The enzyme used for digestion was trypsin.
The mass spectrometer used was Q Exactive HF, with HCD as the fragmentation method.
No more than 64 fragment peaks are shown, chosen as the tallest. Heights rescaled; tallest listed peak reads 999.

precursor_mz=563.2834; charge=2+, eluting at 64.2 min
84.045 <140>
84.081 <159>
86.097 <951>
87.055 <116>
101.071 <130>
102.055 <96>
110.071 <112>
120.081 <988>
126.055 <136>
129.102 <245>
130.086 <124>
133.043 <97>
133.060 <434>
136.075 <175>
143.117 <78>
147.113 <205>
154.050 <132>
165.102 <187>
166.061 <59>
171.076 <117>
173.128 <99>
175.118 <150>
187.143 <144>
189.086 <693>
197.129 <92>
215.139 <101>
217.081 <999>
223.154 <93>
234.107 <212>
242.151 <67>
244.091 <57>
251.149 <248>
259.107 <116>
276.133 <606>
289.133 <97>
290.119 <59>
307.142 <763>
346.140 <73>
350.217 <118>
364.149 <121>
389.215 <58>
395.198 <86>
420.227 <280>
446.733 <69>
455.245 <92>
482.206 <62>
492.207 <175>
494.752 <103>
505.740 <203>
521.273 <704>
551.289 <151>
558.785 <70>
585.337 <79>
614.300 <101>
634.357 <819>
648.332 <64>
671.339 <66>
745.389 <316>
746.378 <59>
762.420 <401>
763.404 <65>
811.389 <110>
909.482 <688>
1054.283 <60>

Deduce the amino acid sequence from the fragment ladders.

With a charge of 2+, the precursor at m/z 563.2834 amounts to 1124.552 Da as a neutral molecule.

y series read C-terminus first; origin at water plus a proton (19.018):
y1 147.113: +128.095 = K
y2 307.142: +160.029 = C(+57.02)
y3 420.227: +113.085 = L/I
y4 521.273: +101.046 = T
y5 634.357: +113.084 = L/I
y6 762.420: +128.063 = Q
y7 909.482: +147.062 = F
Remainder from the last y ion to MH+: 216.08 = a gap (could be D + T, or E + S, in either order)

The b-ion series, read from the N-terminus, with a start of 1.007 (one proton):
b2 217.081: +216.074 = a gap (could be D + T, or E + S, in either order)
b3 364.149: +147.068 = F
b4 492.207: +128.058 = Q

So far the sequence reads {216.074}FQLTLC(cam)K, with masses in place of the unread parts. Leu and Ile weigh the same, so both are written L.

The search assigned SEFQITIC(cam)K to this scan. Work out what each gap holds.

216.074 = SE (calculated 216.075)
Whole peptide: calculated 1124.554 Da, measured 1124.552.

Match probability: 99%
Fragment ions:
y1 +K 147.11
y2 +C(cam) 307.14
y3 +I 420.23
y4 +T 521.27
y5 +I 634.36
y6 +Q 762.42
y7 +F 909.48
y7++ 455.25
b2 +SE 217.08
b3 +F 364.15
b4 +Q 492.21
y1-H2O 129.10
y1-NH3 130.09
y2-H2O 289.13
y2-NH3 290.12
y6-NH3 745.39
y7-NH3++ 446.73
b3-H2O 346.14
a2 189.09
int(IT-CO) 187.14
int(IT-H2O) 197.13
int(IT) 215.14
int(QI) 242.15
int(FQ) 276.13
int(FQI) 389.22
Imm-E-H2O 84.05
Imm-K-NH3 84.08
Imm-L/I 86.10
Imm-Q 101.07
Imm-E 102.06
Imm-F 120.08
Imm-C(cam) 133.04